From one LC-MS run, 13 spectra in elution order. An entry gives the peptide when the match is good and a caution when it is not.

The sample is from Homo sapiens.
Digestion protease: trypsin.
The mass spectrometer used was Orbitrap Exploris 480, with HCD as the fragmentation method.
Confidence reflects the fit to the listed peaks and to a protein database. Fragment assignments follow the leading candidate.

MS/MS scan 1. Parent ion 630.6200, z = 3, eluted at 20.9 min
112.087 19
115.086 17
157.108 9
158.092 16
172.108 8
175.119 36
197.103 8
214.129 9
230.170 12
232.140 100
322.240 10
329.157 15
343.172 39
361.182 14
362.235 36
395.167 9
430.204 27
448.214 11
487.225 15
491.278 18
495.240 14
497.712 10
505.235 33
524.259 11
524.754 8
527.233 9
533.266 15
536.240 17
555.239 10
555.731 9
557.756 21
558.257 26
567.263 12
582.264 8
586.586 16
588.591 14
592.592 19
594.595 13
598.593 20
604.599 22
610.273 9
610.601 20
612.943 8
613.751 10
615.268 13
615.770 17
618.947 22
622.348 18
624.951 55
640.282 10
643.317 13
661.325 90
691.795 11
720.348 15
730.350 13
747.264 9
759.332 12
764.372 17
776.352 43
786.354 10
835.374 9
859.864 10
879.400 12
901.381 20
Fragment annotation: 112.087 [Imm-R-NH3], 157.108 [y1-H2O], 158.092 [y1-NH3], 175.119 [y1], 214.129 [y2-H2O], 232.140 [y2], 329.157 [DGR internal], 343.172 [y3-H2O], 361.182 [y3], 362.235 [b1], 430.204 [y4-H2O], 448.214 [y4], 487.225 [y5-H2O], 495.240 [y10^2+], 505.235 [y5], 557.756 [b8^2+], 558.257 [b8^2+ M+1], 610.273 [y12^2+], 615.268 [b9^2+], 615.770 [b9^2+ M+1], 624.951 [precursor-NH3^3+], 643.317 [y7-H2O], 661.325 [y7], 759.332 [y8-NH3], 776.352 [y8], 786.354 [b5], 901.381 [b6]
Peptide candidates:
1. (tmtpro)-GETGDDGRDGVGSEGR with a sodium ion in place of a proton (+21.982 Da) (unlocalised) (confidence 0.90)

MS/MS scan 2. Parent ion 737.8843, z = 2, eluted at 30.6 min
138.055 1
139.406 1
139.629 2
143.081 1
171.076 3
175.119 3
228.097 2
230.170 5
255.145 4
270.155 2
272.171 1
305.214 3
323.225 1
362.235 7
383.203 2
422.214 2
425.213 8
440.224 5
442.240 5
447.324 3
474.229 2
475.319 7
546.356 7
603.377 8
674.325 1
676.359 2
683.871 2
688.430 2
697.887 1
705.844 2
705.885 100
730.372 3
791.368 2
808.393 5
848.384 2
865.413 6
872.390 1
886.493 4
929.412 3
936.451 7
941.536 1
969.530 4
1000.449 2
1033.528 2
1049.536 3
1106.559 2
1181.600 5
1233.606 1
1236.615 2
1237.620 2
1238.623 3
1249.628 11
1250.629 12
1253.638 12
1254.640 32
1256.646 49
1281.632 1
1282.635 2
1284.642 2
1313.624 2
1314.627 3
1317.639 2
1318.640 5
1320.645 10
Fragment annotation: 175.119 [y1], 255.145 [y2-NH3], 272.171 [y2], 305.214 [tag ion], 362.235 [b1], 425.213 [y4-NH3], 442.240 [y4], 447.324 [a2], 475.319 [b2], 546.356 [b3], 603.377 [b4], 705.885 [precursor-CH4SO^2+], 808.393 [y8-CH4SO], 865.413 [y9-CH4SO], 872.390 [y8], 886.493 [b7], 929.412 [y9], 936.451 [y10-CH4SO], 969.530 [b8-CH4SO], 1000.449 [y10], 1033.528 [b8], 1049.536 [y11-CH4SO], 1282.635 [b11-H2O]
Peptide candidates:
1. (tmtpro)-GLAGP(ox)P(ox)GM(ox)P(ox)GPR (confidence 0.75)

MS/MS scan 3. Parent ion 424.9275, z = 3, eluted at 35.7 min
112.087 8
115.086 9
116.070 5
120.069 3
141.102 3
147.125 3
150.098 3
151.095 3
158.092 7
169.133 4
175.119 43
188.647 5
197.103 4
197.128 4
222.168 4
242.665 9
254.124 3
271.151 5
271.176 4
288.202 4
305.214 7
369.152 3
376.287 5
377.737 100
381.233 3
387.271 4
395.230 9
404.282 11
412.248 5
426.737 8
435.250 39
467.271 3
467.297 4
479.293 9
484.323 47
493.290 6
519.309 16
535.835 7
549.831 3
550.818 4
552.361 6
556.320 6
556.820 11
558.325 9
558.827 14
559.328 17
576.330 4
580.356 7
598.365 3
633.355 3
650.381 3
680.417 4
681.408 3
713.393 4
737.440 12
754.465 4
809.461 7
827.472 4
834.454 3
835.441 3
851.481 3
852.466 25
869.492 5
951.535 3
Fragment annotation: 112.087 [Imm-R-NH3], 158.092 [y1-NH3], 169.133 [PV-CO internal], 175.119 [y1], 197.128 [PV internal], 242.665 [y4^2+], 271.151 [GGR internal], 271.176 [y2-NH3], 288.202 [y2], 305.214 [tag ion], 376.287 [a1], 377.737 [y7^2+], 387.271 [y3], 395.230 [b5^2+], 404.282 [b1], 426.737 [y8-NH3^2+], 435.250 [y8^2+], 467.297 [y4-NH3], 484.323 [y4], 493.290 [b7^2+], 519.309 [b2], 549.831 [b8^2+], 558.325 [b3-H2O], 576.330 [b3], 633.355 [b4], 680.417 [y6-NH3], 737.440 [y7-NH3], 754.465 [y7], 852.466 [y8-NH3], 869.492 [y8]
Peptide candidates:
1. (tmtpro)-VN(deam)GGRPVLR (confidence 0.99)

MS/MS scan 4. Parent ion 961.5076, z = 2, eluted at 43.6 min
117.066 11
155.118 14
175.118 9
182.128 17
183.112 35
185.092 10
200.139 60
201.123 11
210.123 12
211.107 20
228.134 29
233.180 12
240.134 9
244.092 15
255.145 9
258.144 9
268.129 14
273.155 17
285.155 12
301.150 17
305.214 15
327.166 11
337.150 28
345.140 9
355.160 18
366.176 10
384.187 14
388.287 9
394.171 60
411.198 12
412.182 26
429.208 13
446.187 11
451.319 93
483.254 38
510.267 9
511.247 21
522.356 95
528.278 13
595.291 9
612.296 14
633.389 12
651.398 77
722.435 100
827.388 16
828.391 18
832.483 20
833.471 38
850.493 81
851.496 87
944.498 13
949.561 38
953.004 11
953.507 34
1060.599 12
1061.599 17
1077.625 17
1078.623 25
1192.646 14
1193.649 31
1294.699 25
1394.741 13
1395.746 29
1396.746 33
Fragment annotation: 183.112 [VT-H2O internal], 200.139 [a2], 201.123 [VT internal], 210.123 [b2-H2O], 211.107 [b2-NH3], 228.134 [b2], 240.134 [GVT-H2O internal], 244.092 [DQ internal], 258.144 [GVT internal], 268.129 [b3-NH3], 285.155 [b3], 301.150 [VGSG internal], 305.214 [tag ion], 345.140 [TDQ internal], 355.160 [b4-NH3], 411.198 [b5-H2O], 412.182 [b5-NH3], 429.208 [b5], 446.187 [TTDQ internal], 451.319 [y1], 510.267 [b6-H2O], 511.247 [b6-NH3], 522.356 [y2], 528.278 [b6], 612.296 [b7-NH3], 633.389 [y3-H2O], 651.398 [y3], 722.435 [y4], 827.388 [b9-H2O], 832.483 [y5-H2O], 833.471 [y5-NH3], 850.493 [y5], 851.496 [y5 M+1], 949.561 [y6], 953.004 [precursor-NH3^2+], 1060.599 [y7-NH3], 1077.625 [y7], 1192.646 [y8], 1394.741 [y10]
Peptide candidates:
1. QVGSGVTTDQVQAEAK(tmtpro) (confidence 0.99)

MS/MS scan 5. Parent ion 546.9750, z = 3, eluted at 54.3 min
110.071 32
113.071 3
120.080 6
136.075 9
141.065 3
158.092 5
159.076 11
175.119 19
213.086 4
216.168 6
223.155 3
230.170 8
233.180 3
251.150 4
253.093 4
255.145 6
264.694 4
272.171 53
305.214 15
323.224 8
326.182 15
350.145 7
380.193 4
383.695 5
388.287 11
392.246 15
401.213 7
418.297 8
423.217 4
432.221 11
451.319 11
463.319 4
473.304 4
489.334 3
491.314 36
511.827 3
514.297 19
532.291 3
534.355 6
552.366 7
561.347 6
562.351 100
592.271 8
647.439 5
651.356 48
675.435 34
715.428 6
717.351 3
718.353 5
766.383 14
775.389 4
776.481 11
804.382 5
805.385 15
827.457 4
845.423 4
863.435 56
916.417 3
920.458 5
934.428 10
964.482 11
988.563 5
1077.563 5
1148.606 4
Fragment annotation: 110.071 [Imm-H], 158.092 [y1-NH3], 175.119 [y1], 213.086 [PD internal], 223.155 [HL-CO internal], 251.150 [HL internal], 253.093 [DH internal], 255.145 [y2-NH3], 272.171 [y2], 305.214 [tag ion], 326.182 [y5^2+], 350.145 [PDH internal], 380.193 [HLE internal], 383.695 [y6^2+], 392.246 [b1], 401.213 [y3], 423.217 [y7-H2O^2+], 432.221 [y7^2+], 463.319 [a2], 473.304 [b2-H2O], 491.314 [b2], 514.297 [y4], 534.355 [a3], 562.351 [b3], 592.271 [PDHLE internal], 647.439 [a4], 651.356 [y5], 675.435 [b4], 766.383 [y6], 776.481 [b5], 845.423 [y7-H2O], 863.435 [y7], 964.482 [y8], 988.563 [b7], 1077.563 [y9], 1148.606 [y10]
Peptide candidates:
1. (tmtpro)-SVAITPDHLEPR (confidence 0.99)

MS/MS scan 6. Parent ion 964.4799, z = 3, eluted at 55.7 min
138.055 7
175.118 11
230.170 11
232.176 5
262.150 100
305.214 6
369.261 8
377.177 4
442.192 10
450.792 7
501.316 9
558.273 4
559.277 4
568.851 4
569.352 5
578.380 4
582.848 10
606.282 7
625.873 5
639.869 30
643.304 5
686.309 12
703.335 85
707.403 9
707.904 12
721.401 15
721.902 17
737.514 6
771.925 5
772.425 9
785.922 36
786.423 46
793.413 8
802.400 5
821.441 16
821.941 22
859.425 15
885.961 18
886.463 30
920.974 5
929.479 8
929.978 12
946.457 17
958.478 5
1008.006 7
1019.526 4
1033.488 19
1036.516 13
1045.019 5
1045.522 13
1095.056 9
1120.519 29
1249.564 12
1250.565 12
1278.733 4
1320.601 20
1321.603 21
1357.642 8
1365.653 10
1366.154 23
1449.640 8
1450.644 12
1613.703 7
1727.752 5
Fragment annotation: 175.118 [y1], 262.150 [y2], 305.214 [tag ion], 369.261 [b1^2+], 377.177 [y3], 442.192 [PGTAD internal], 450.792 [b2^2+], 501.316 [b3^2+], 582.848 [b4^2+], 606.282 [y6], 639.869 [b5^2+], 686.309 [y7-NH3], 703.335 [y7], 721.401 [b6^2+], 721.902 [b6^2+ M+1], 737.514 [b1], 785.922 [b7^2+], 786.423 [b7^2+ M+1], 802.400 [y8], 821.441 [b8^2+], 821.941 [b8^2+ M+1], 859.425 [y9], 885.961 [b9^2+], 886.463 [b9^2+ M+1], 929.479 [b10^2+], 929.978 [b10^2+ M+1], 946.457 [y10], 958.478 [precursor-NH3^3+], 1033.488 [y11], 1036.516 [b13-NH3^2+], 1045.019 [b13^2+], 1045.522 [b13^2+ M+1], 1120.519 [y12], 1249.564 [y13], 1250.565 [y13 M+1], 1278.733 [b5], 1320.601 [y14], 1321.603 [y14 M+1], 1449.640 [y15], 1450.644 [y15 M+1]
Peptide candidates:
1. (tmtpro)-K(tmtpro)YTYNYEAESSSGVPGTADSR isolated at M+1 (confidence 0.90)

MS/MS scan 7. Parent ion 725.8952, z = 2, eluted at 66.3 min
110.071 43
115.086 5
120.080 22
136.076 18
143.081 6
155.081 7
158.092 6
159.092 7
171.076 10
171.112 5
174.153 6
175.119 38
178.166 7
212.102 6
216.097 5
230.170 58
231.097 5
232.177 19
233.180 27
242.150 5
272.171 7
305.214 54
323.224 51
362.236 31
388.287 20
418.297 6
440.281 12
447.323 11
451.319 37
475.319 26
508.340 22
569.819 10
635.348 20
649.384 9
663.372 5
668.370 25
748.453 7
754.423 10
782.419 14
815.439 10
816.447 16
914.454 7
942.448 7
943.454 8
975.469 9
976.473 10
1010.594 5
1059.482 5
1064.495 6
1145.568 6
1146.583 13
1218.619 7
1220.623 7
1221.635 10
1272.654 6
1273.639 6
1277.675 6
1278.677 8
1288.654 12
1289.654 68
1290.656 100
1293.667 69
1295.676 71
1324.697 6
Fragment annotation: 120.080 [Imm-F], 305.214 [tag ion], 362.236 [b1], 447.323 [a2], 451.319 [y1], 475.319 [b2], 508.340 [y2], 635.348 [b3], 668.370 [y3], 754.423 [a4], 782.419 [b4], 815.439 [y4], 816.447 [y4 M+1], 914.454 [a5], 942.448 [b5], 943.454 [b5 M+1], 975.469 [y5], 976.473 [y5 M+1]
Peptide candidates:
1. (tmtpro)-GLC(cam)FC(cam)GK(tmtpro) isolated at M+1 (confidence 0.99)

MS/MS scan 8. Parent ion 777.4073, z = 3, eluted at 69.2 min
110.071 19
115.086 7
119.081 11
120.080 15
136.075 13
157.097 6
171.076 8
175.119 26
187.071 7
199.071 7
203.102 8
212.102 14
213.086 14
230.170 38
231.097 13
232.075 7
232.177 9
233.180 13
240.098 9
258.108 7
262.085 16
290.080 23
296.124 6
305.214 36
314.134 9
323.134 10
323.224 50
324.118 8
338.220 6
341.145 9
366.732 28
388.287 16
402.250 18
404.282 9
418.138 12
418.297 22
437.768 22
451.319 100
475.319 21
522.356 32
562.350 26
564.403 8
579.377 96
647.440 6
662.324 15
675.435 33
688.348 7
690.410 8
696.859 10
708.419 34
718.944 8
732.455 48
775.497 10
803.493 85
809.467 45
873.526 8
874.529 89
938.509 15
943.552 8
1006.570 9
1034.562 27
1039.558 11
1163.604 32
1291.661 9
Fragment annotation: 187.071 [EG internal], 203.102 [TQ(deam)-CO internal], 213.086 [TQ(deam)-H2O internal], 231.097 [TQ(deam) internal], 232.075 [AC(cam) internal], 240.098 [EQ-H2O internal], 258.108 [EQ internal], 262.085 [C(cam)E-CO internal], 290.080 [C(cam)E internal], 305.214 [tag ion], 418.138 [C(cam)EQ internal], 418.297 [b1], 451.319 [y1], 475.319 [b2], 522.356 [y2], 562.350 [b3], 579.377 [y3], 647.440 [a4], 675.435 [b4], 690.410 [y4-H2O], 708.419 [y4], 732.455 [b5], 775.497 [a6], 803.493 [b6], 809.467 [y5], 874.529 [b7], 938.509 [y6], 1006.570 [a8], 1034.562 [b8], 1039.558 [y7], 1163.604 [b9], 1291.661 [b10]
Peptide candidates:
1. (tmtpro)-LGSLGAAC(cam)EQTQ(deam)TEGAK(tmtpro) (confidence 0.90)

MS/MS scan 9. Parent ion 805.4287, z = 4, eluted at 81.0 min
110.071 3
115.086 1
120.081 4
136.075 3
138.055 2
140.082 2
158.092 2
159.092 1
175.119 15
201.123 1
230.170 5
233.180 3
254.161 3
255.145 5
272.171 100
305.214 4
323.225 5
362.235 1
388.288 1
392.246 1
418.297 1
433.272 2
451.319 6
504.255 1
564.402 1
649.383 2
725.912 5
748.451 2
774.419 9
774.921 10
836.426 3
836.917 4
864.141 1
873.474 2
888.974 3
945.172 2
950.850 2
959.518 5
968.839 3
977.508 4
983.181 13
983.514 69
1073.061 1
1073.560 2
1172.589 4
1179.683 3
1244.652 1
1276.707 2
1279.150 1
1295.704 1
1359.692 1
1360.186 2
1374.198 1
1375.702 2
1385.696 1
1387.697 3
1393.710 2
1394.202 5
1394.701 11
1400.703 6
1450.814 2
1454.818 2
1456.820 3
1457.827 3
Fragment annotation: 158.092 [y1-NH3], 175.119 [y1], 201.123 [SL internal], 254.161 [y2-H2O], 255.145 [y2-NH3], 272.171 [y2], 305.214 [tag ion], 392.246 [b1], 649.383 [b4], 748.451 [b5], 774.419 [b13^2+], 774.921 [b13^2+ M+1], 983.181 [b25^3+], 1073.061 [b18-NH3^2+], 1073.560 [b18-NH3^2+ M+1], 1276.707 [b11]
Peptide candidates:
1. (tmtpro)-SSGIVSLGVGDRN(deam)IDRTELQTITNDPR (confidence 0.80)

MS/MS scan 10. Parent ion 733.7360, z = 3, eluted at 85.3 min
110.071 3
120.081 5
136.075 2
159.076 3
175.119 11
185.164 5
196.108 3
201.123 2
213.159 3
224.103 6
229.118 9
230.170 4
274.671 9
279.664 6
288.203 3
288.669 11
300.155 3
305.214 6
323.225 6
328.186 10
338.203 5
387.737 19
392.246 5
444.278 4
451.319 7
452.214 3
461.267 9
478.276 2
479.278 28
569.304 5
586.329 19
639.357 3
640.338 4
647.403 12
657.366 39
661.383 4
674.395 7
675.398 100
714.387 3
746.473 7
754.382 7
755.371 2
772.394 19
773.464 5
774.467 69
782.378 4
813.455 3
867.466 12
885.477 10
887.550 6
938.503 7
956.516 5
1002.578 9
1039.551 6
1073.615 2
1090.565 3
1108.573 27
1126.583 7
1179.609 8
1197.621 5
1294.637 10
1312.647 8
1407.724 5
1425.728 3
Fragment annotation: 159.076 [AS internal], 175.119 [y1], 185.164 [VI-CO internal], 201.123 [ID-CO internal], 213.159 [VI internal], 229.118 [ID internal], 288.203 [y2], 300.155 [IDA internal], 305.214 [tag ion], 328.186 [VID internal], 392.246 [b1], 461.267 [b2-H2O], 479.278 [b2], 569.304 [y5-NH3], 586.329 [y5], 639.357 [y6-H2O], 640.338 [y6-NH3], 647.403 [a4], 657.366 [y6], 675.398 [b4], 746.473 [a5], 754.382 [y7-H2O], 755.371 [y7-NH3], 772.394 [y7], 774.467 [b5], 867.466 [y8-H2O], 885.477 [y8], 887.550 [b6], 938.503 [y9-H2O], 956.516 [y9], 1002.578 [b7], 1039.551 [y10], 1073.615 [b8], 1108.573 [y11-H2O], 1126.583 [y11], 1179.609 [y12-H2O], 1197.621 [y12], 1294.637 [y13-H2O], 1312.647 [y13], 1407.724 [y14-H2O], 1425.728 [y14]
Peptide candidates:
1. (tmtpro)-SSPVVIDAST(-h2o)AIDAPSNLR (confidence 0.80)
2. (tmtpro)-SSPVVIDAS(-h2o)TAIDAPSNLR (confidence 0.05)

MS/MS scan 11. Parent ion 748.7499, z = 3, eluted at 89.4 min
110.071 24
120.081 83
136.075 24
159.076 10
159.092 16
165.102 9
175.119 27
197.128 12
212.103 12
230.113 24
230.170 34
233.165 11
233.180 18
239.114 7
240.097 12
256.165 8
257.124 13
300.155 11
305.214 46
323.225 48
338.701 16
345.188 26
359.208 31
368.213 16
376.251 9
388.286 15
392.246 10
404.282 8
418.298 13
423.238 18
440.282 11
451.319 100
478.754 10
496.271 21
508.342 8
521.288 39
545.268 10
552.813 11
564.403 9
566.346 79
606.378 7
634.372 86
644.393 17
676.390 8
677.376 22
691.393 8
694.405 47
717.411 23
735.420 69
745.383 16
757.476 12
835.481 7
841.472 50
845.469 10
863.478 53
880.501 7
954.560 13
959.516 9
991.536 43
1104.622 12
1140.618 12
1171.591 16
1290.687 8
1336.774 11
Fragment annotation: 120.081 [Imm-F], 212.103 [TQ-H2O internal], 230.113 [TQ internal], 257.124 [QQ internal], 300.155 [LN(deam)A internal], 305.214 [tag ion], 338.701 [y3-H2O^2+], 392.246 [b1], 451.319 [y1], 521.288 [b2], 566.346 [y2], 606.378 [a3], 634.372 [b3], 676.390 [y3-H2O], 677.376 [y3-NH3], 694.405 [y3], 717.411 [b4-H2O], 735.420 [b4], 835.481 [a5], 841.472 [y4], 845.469 [b5-H2O], 863.478 [b5], 954.560 [y5], 991.536 [b6], 1104.622 [b7], 1140.618 [y7], 1290.687 [b9]
Peptide candidates:
1. (tmtpro)-SELTQQLN(deam)ALFQDK(tmtpro) (confidence 0.95)

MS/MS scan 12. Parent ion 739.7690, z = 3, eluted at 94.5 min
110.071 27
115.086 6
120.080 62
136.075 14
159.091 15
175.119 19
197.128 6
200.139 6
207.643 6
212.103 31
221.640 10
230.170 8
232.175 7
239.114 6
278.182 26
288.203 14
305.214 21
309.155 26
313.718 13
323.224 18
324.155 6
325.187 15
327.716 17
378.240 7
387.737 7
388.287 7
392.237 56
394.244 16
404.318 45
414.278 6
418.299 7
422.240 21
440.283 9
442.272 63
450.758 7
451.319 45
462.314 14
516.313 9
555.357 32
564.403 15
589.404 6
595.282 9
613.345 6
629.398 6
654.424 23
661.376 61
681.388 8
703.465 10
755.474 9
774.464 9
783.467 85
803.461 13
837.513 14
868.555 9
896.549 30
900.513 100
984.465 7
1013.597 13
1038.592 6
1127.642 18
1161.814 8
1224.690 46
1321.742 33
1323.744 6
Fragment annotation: 110.071 [Imm-H], 175.119 [y1], 212.103 [PN internal], 221.640 [b1^2+], 278.182 [b2^2+], 288.203 [y2], 305.214 [tag ion], 309.155 [PPN internal], 325.187 [PNL internal], 327.716 [b3^2+], 392.237 [b4^2+], 414.278 [a1], 422.240 [IPPN internal], 442.272 [b1], 450.758 [y8^2+], 516.313 [y4], 555.357 [b2], 629.398 [y5], 654.424 [b3], 661.376 [y12^2+], 755.474 [a4], 783.467 [b4], 803.461 [y7], 868.555 [a5], 896.549 [b5], 900.513 [y8], 1013.597 [y9], 1127.642 [y10], 1224.690 [y11], 1321.742 [y12]
Peptide candidates:
1. (tmtpro)-HLVEIPPNLPSSLVELR (confidence 0.99)

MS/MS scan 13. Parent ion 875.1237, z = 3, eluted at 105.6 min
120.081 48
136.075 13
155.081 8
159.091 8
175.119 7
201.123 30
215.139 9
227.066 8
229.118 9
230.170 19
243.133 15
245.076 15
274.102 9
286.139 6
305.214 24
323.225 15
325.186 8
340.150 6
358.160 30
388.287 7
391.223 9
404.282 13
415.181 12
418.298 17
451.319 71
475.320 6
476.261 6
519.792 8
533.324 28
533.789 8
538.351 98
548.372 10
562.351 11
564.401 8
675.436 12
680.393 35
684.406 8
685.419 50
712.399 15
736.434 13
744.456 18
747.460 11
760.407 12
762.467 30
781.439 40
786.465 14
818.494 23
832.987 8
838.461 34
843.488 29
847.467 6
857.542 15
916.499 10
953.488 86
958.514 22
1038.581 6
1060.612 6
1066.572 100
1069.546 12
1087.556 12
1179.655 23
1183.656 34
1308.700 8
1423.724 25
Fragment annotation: 120.081 [Imm-F], 201.123 [N(deam)L-CO internal], 215.139 [IE-CO internal], 227.066 [ED-H2O internal], 229.118 [N(deam)L internal], 243.133 [IE internal], 245.076 [ED internal], 274.102 [TGN(deam) internal], 286.139 [GN(deam)L internal], 305.214 [tag ion], 340.150 [IED-H2O internal], 358.160 [IED internal], 415.181 [IEDG internal], 418.298 [b1], 451.319 [y1], 533.324 [b2], 538.351 [y2], 680.393 [b3], 685.419 [y3], 781.439 [b4], 786.465 [y4], 838.461 [b5], 843.488 [y5], 953.488 [b6], 958.514 [y6], 1038.581 [a7], 1066.572 [b7], 1069.546 [y7-H2O], 1087.556 [y7], 1179.655 [b8], 1308.700 [b9], 1423.724 [b10]
Peptide candidates:
1. (tmtpro)-LDFTGN(deam)LIEDIEDGTFSK(tmtpro) (confidence 0.99)